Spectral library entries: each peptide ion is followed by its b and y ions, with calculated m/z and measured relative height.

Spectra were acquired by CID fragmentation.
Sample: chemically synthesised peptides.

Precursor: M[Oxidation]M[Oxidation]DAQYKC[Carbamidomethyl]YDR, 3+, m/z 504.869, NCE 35
    175.1190=15.0 = y1
    227.1082=1.3 = y3++
    290.1459=5.9 = y2
    295.0781=8.5 = b2
    307.1236=7.0 = y4++
    371.1711=14.6 = y5++
    410.1050=11.5 = b3
    450.6831=9.1 = b7++
    452.7027=52.6 = y6++
    453.2092=52.6 = y3
    481.1421=8.0 = b4
    516.7320=5.6 = y7++
    530.6985=1.3 = b8++
    552.2505=74.1 = y8++
    609.7640=100.0 = y9++
    612.2301=0.7 = b9++
    613.2399=30.3 = y4
    669.7436=34.9 = b10++
    683.2817=19.7 = y10++
    741.3348=4.2 = y5
    772.2640=7.5 = b6
    900.3590=2.3 = b7
    904.3982=1.1 = y6
    1032.4568=0.4 = y7

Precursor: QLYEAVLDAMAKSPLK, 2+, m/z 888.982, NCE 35
    260.1969=1.8 = y2
    357.2496=21.9 = y3
    405.2133=5.3 = b3
    423.2493=1.8 = y8++
    444.2816=59.7 = y4
    534.2559=4.3 = b4
    537.3048=3.3 = y10++
    572.3766=15.2 = y5
    586.8390=4.1 = y11++
    605.2930=7.5 = b5
    622.3575=8.7 = y12++
    643.4138=24.2 = y6
    667.3447=0.8 = b12++
    686.8788=13.6 = y13++
    704.3614=18.3 = b6
    759.3871=8.0 = b14++
    768.4105=46.0 = y14++
    774.4542=21.6 = y7
    815.9291=7.7 = b15++
    817.4454=10.8 = b7
    824.9526=21.9 = y15++
    845.4913=100.0 = y8
    932.4724=18.2 = b8
    960.5182=62.9 = y9
    1003.5095=10.3 = b9
    1073.6023=97.3 = y10
    1134.5499=11.9 = b10
    1172.6708=47.8 = y11
    1205.5870=19.6 = b11
    1243.7079=35.9 = y12
    1333.6820=12.6 = b12
    1372.7505=23.6 = y13
    1420.7141=12.2 = b13
    1517.7668=5.2 = b14
    1535.8138=24.1 = y14
    1630.8510=8.1 = b15
    1648.8978=1.7 = y15

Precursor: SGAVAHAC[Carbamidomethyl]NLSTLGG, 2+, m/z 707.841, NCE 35
    216.0979=0.3 = b3
    246.1448=6.0 = y3
    297.6534=0.3 = b7++
    315.1663=1.5 = b4
    347.1925=5.5 = y4
    386.2034=0.6 = b5
    434.2245=20.4 = y5
    491.2322=6.8 = b10++
    515.2427=6.7 = y10++
    523.2623=2.8 = b6
    534.7482=3.3 = b11++
    547.3086=10.2 = y6
    550.7613=0.5 = y11++
    585.2720=30.8 = b12++
    594.2994=3.0 = b7
    600.2955=4.6 = y12++
    635.8141=2.9 = y13++
    641.8141=100.0 = b13++
    661.3515=65.0 = y7
    664.3248=4.7 = y14++
    670.3248=99.4 = b14++
    754.3301=8.4 = b8
    821.3822=2.5 = y8
    868.3730=8.3 = b9
    892.4193=2.4 = y9
    981.4571=59.3 = b10
    1029.4781=2.1 = y10
    1068.4891=23.9 = b11
    1100.5153=5.6 = y11
    1169.5367=24.3 = b12
    1199.5837=0.6 = y12
    1282.6208=1.0 = b13

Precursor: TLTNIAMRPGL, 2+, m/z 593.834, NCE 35
    189.1234=2.9 = y2
    215.1390=3.9 = b2
    286.1761=26.4 = y3
    287.1625=3.1 = y5++
    316.1867=2.9 = b3
    379.2231=0.5 = y7++
    430.2296=3.3 = b4
    436.2446=3.3 = y8++
    442.2773=25.0 = y4
    451.2498=1.2 = b8++
    486.7684=14.9 = y9++
    499.7762=3.4 = b9++
    528.2869=100.0 = b10++
    543.3104=22.7 = y10++
    543.3137=22.7 = b5
    573.3177=22.2 = y5
    614.3508=4.4 = b6
    644.3549=53.3 = y6
    745.3913=8.0 = b7
    757.4389=6.9 = y7
    871.4818=8.6 = y8
    901.4924=41.8 = b8
    972.5295=12.1 = y9
    998.5452=0.3 = b9
    1055.5667=46.2 = b10
    1085.6135=0.3 = y10

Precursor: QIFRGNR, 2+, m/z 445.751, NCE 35
    175.1190=29.5 = y1
    242.1499=27.7 = b2
    273.1634=6.7 = b4++
    289.1619=7.6 = y2
    325.1801=20.8 = y5++
    346.1833=12.3 = y3
    358.6956=15.5 = b6++
    381.7221=20.9 = y6++
    389.2183=100.0 = b3
    502.2845=8.3 = y4
    545.3195=6.2 = b4
    602.3409=4.3 = b5
    649.3528=23.9 = y5
    716.3839=12.1 = b6
    762.4370=19.2 = y6